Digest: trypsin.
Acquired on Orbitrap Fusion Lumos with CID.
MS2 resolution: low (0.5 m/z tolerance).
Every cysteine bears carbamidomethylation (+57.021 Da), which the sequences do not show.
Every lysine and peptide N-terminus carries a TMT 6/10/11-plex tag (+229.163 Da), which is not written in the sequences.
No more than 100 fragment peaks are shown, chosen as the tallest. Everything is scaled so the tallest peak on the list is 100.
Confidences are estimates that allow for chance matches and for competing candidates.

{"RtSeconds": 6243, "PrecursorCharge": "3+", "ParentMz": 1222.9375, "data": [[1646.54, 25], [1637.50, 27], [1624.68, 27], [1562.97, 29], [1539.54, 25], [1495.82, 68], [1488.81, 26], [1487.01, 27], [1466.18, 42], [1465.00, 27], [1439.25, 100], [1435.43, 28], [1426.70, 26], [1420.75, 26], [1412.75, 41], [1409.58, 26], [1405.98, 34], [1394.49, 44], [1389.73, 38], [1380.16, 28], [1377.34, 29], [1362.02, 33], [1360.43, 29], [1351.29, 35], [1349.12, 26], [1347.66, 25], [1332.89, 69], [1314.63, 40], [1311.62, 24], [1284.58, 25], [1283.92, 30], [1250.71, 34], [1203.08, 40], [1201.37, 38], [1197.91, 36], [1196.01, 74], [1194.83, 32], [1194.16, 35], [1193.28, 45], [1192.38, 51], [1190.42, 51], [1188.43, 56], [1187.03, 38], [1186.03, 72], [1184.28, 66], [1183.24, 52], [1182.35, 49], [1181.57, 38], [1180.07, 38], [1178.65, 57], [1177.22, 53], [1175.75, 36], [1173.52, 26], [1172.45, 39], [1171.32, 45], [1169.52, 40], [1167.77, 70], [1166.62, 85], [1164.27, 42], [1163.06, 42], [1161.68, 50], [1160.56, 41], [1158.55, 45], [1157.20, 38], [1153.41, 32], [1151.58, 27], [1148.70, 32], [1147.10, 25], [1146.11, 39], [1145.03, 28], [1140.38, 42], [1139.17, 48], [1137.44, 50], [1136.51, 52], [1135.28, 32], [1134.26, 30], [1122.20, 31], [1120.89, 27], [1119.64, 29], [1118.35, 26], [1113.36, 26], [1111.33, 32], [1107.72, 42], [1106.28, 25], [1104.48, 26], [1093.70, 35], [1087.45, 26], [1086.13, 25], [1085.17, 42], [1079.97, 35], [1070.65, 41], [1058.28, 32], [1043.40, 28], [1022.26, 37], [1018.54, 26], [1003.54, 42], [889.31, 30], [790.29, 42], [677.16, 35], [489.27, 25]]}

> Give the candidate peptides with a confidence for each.
FNHSVEDLLQEGEEADDDDIYNVLSTLK - 99%

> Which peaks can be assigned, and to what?
m/z 1439.25: b(23)++
m/z 1166.62: y(8)
m/z 1167.77: y(8) isotope
m/z 1332.89: b(21)++
m/z 1495.82: b(24)++
m/z 1192.38: y(19)++
m/z 1171.32: b(8)
m/z 1394.49: y(10)
m/z 790.29: y(5)
m/z 1003.54: y(7)
m/z 1172.45: b(8) isotope
m/z 1389.73: b(22)++
m/z 1022.26: b(16)++
m/z 677.16: y(4)
m/z 1250.71: b(20)++
m/z 1194.83: b(19)++
m/z 1058.28: b(7)
m/z 889.31: y(6)
m/z 1487.01: b(24)-NH3++ or b(24)-H2O++
m/z 1624.68: y(12)
m/z 1646.54: b(27)++
m/z 489.27: y(2)
m/z 1539.54: b(25)++
m/z 1284.58: b(9)

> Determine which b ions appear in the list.
b7, b8, b9, b16, b19, b20, b21, b22, b23, b24, b25 and b27.

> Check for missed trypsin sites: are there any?
It has none.

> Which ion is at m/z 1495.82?
m/z 1495.82 is b(24)++: the first 24 residues (FNHSVEDLLQEGEEADDDDIYNVL), charge 2+.

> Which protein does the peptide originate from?
Cohesin subunit SA (STAG1, A0A8D1R9M5), residues 717 to 744 (not unique: other genes encoding it, 4).